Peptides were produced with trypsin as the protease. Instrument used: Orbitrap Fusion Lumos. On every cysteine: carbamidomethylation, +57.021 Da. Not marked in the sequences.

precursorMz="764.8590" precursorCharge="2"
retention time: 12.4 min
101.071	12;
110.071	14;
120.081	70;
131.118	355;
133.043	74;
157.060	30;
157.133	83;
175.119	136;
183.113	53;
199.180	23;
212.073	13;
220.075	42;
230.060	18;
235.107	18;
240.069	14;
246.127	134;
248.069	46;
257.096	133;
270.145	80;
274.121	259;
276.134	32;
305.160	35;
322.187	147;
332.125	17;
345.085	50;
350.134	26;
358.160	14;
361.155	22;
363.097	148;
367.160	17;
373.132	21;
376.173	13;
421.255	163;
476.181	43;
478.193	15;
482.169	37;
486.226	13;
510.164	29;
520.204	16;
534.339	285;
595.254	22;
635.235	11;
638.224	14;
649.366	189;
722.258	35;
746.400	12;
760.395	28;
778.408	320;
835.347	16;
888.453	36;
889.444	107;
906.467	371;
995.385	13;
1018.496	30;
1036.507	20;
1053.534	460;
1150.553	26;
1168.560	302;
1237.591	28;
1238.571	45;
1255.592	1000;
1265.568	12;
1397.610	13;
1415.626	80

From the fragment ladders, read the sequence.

With a charge of 2+, the precursor at m/z 764.8590 amounts to 1527.703 Da as a neutral molecule.

From a start of water plus a proton (19.018), the y ions read from the C-terminal end:
y1 175.119: +156.101 = R
y2 322.187: +147.068 = F
y3 421.255: +99.068 = V
y4 534.339: +113.084 = L/I
y5 649.366: +115.027 = D
y6 778.408: +129.042 = E
y7 906.467: +128.059 = Q
y8 1053.534: +147.067 = F
y9 1168.560: +115.026 = D
y10 1255.592: +87.032 = S
y11 1415.626: +160.034 = C(+57.02)
MH+ minus the last y ion: 113.08 = L/I

b ladder (N-terminus first), start = proton (1.007):
b2 274.121: +273.114 = a gap (could be C(+57.02) + L/I, or S + W, in either order)
b3 361.155: +87.034 = S
b4 476.181: +115.026 = D

The matched peptide is LCSDFQEDIVFR, calculated mass 1527.703 Da. The masses do not tell L from I, so that choice is not read from the ladders.

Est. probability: 99%
Fragment annotation: y1 (175.119) | y2 (322.187) | y3 (421.255) | y4 (534.339) | y5 (649.366) | y6 (778.408) | y7 (906.467) | y8 (1053.534) | y9 (1168.560) | y10 (1255.592) | y11 (1415.626) | b2 (274.121) | b3 (361.155) | b4 (476.181) | y2-NH3 (305.160) | y6-H2O (760.395) | y7-H2O (888.453) | y7-NH3 (889.444) | y8-NH3 (1036.507) | y9-H2O (1150.553) | y10-H2O (1237.591) | y10-NH3 (1238.571) | y11-H2O (1397.610) | a2 (246.127) | internal CS-CO (220.075) | internal CS-H2O (230.060) | internal CS (248.069) | internal FQ (276.134) | internal SDF-H2O (332.125) | internal CSD-H2O (345.085) | internal SDF (350.134) | internal EDI (358.160) | internal CSD (363.097) | internal QED (373.132) | internal SDFQ (478.193) | internal CSDF (510.164) | internal DFQE (520.204) | Imm-Q (101.071) | Imm-F (120.081) | Imm-C(cam) (133.043)